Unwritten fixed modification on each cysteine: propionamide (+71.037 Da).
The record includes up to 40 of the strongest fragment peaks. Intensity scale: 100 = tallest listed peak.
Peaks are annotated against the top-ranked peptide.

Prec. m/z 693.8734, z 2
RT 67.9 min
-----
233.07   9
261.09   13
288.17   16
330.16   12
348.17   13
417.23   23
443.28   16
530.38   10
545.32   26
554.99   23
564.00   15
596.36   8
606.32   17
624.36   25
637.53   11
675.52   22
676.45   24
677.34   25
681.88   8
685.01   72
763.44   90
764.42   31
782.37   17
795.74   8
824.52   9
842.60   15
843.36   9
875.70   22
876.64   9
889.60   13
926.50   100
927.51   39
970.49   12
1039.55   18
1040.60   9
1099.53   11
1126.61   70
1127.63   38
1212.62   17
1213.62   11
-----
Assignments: {"y7": 926.50, "y6": 763.44, "precursor-H2O++": 685.01, "y9": 1126.61, "y7 13C": 927.51, "y9 13C": 1127.63, "y6 13C": 764.42, "y4": 545.32, "b6-H2O": 677.34, "b5": 624.36, "y3": 417.23, "y9-H2O++": 554.99, "y8": 1039.55, "b10": 1212.62, "b5-H2O": 606.32, "b4-H2O": 443.28, "y2": 288.17, "y9++": 564.00, "b7": 842.60, "b2": 261.09, "b3": 348.17, "b3-H2O": 330.16, "b8": 970.49, "y10++": 637.53, "b10 13C": 1213.62, "b9": 1099.53, "a2": 233.07, "y8 13C": 1040.60, "b7-H2O": 824.52, "a5": 596.36}
Best hit: IFSLYAFQEIR (0.99)
Monoisotopic mass: 1385.7343 Da; Intensity explained: 85%; Bond coverage: 9 of 10; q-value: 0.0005

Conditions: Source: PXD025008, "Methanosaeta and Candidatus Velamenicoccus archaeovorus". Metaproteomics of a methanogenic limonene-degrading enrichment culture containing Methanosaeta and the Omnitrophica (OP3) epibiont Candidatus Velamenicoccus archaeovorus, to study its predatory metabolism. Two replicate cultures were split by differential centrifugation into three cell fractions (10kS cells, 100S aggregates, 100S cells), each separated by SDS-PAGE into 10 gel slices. Protease for the digest: trypsin. Precursors were fragmented using CID; instrument: LTQ Orbitrap Velos. The fragment scans are low resolution (about ±0.5 m/z).